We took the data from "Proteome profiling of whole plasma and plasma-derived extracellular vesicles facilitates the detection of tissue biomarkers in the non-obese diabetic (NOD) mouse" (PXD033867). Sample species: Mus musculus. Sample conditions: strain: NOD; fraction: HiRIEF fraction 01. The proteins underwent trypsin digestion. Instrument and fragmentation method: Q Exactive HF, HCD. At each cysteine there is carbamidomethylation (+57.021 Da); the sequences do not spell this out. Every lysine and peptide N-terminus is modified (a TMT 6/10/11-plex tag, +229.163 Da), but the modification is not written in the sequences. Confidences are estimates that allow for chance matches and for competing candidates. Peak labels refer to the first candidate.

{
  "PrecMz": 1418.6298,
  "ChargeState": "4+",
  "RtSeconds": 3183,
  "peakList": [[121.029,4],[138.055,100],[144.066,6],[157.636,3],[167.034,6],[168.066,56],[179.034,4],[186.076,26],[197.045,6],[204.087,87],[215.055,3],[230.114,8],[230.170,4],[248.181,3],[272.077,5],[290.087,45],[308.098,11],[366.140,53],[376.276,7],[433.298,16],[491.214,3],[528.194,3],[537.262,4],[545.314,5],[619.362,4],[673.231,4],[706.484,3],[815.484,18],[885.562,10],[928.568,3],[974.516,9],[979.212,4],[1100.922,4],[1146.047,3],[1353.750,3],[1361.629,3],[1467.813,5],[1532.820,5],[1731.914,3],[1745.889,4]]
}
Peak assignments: none made
Match: unknown
Measured neutral mass: 5670.490 Da